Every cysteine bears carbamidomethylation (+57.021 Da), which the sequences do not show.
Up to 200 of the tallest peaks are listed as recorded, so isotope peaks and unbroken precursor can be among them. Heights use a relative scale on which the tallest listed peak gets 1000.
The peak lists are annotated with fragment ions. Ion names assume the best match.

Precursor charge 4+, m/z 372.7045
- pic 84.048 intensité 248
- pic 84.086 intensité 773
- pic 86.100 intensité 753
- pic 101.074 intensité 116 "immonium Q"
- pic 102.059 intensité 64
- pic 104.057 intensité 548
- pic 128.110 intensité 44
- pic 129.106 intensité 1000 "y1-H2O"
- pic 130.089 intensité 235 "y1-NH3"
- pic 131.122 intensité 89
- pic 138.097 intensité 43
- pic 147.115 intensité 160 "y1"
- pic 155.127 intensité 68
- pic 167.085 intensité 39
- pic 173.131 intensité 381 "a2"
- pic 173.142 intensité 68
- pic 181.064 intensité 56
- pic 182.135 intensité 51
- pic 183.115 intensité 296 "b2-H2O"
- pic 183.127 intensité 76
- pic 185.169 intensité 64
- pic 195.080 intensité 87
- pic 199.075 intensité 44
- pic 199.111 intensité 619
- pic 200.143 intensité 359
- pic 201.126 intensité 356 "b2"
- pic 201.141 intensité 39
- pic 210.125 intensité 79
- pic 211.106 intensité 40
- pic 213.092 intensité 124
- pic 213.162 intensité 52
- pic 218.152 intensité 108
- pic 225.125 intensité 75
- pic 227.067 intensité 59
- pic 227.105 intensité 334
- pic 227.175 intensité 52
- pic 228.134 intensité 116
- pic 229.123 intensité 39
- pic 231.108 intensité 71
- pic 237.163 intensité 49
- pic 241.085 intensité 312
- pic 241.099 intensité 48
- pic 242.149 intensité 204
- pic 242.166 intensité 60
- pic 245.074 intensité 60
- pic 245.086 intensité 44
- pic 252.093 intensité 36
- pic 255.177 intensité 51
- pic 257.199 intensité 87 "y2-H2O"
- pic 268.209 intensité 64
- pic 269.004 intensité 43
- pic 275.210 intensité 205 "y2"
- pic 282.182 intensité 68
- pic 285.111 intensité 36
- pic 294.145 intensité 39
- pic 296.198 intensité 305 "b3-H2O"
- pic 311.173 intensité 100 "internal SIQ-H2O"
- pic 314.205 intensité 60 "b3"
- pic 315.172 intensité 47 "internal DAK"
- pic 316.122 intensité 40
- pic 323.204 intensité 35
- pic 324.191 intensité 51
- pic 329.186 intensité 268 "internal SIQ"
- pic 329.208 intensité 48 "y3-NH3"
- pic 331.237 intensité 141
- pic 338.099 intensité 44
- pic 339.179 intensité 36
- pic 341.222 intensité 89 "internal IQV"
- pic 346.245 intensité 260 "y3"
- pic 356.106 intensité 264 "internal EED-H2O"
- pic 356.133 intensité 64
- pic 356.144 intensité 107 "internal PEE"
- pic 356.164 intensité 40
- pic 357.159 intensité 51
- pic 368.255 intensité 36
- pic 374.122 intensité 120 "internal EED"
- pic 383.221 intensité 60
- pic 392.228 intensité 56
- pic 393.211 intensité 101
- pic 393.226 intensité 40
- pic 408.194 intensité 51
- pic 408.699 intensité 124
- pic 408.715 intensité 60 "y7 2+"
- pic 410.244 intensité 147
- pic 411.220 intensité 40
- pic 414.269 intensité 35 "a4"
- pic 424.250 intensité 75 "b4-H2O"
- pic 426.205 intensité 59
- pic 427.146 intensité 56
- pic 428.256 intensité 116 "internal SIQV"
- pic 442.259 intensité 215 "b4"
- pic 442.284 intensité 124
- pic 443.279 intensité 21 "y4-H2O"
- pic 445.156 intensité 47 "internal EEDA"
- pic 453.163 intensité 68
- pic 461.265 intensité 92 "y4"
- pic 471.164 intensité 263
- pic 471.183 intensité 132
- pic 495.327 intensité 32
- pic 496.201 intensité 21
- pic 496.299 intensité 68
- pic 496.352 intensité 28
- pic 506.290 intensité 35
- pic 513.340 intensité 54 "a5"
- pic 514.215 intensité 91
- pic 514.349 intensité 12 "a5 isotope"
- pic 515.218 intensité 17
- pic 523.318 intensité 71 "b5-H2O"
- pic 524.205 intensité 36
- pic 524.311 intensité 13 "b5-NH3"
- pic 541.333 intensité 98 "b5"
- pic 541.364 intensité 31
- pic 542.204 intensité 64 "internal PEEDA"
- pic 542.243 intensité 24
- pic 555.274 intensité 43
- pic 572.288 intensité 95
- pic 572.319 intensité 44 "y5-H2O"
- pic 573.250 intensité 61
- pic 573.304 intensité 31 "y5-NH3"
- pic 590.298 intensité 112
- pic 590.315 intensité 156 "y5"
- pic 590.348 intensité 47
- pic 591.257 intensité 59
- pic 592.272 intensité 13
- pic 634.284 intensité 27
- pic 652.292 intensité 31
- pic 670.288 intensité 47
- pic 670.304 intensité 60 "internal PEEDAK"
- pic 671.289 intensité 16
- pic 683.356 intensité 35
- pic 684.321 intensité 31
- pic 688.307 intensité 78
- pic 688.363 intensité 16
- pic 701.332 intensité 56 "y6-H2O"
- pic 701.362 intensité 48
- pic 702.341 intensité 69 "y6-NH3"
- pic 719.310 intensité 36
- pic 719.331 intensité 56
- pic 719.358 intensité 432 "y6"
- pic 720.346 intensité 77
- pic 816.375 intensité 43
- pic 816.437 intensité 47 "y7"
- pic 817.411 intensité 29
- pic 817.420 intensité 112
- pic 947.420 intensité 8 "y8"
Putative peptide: LSIQVMPEEDAKK (90%)
Monoisotopic mass: 1486.7701 Da
Error: +12.6 ppm
Intensity explained: 40%
Bonds covered: 11 of 12
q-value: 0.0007
Protein: Catalase (katA, P77872)
Location: 260-272
Protein's organism: Helicobacter pylori
Neutral mass: 1486.789 Da
Stretches of unproven order: L1-S2

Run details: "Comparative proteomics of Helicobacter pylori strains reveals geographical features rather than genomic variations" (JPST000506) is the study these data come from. The sample: organism: Helicobacter pylori. Proteins were proteolysed with trypsin.